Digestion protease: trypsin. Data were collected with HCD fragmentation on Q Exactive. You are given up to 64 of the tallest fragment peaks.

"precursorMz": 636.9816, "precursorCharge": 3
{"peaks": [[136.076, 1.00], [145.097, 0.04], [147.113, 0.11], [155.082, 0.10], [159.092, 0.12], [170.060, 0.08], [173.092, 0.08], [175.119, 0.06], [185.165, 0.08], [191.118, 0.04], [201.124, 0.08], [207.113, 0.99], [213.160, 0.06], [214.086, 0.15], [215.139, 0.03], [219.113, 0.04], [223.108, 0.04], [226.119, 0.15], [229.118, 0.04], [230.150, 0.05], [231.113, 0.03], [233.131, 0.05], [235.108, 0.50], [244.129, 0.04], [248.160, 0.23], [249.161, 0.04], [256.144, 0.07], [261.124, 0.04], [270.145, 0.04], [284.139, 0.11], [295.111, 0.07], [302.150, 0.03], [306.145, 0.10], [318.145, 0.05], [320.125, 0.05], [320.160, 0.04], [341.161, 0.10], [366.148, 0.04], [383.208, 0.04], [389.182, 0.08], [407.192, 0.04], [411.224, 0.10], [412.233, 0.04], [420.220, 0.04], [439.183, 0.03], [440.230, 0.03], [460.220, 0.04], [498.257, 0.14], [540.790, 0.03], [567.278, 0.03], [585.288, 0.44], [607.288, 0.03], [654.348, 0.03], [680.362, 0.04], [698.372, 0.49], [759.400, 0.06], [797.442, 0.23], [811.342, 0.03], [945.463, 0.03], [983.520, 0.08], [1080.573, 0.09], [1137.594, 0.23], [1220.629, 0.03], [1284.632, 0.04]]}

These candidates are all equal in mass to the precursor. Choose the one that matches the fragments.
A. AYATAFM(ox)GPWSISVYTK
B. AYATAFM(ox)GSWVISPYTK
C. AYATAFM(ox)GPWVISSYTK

C; AYATAFM(ox)GPWVISSYTK. The b and y ion matches total 12 for A, 10 for B and 15 for C.

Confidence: 0.99
Peak assignments:
147.11	y1+
248.16	y2+
411.22	y3+
498.26	y4+
585.29	y5+
698.37	y6+
797.44	y7+
983.52	y8+
1080.57	y9+
540.79	y9++
1137.59	y10+
1284.63	y11+
235.11	b2+
306.15	b3+
407.19	b4+
230.15	y2-H2O+
567.28	y5-H2O+
284.14	y5-H2O++
680.36	y6-H2O+
1220.63	y11-CH4SO+
389.18	b4-H2O+
460.22	b5-H2O+
607.29	b6-H2O+
811.34	b8-H2O+
207.11	a2+
145.10	internal AT-CO
155.08	internal GP
173.09	internal AT
185.17	internal VI-CO
191.12	internal AF-CO
201.12	internal IS
213.16	internal VI
219.11	internal AF
226.12	internal ATA-H2O
244.13	internal ATA
295.11	internal FM(ox)
302.15	internal TAF-H2O
320.16	internal TAF
341.16	internal GPW
366.15	internal AFM(ox)
383.21	internal PWV
439.18	internal SSYT
440.23	internal GPWV
136.08	immonium Y
159.09	immonium W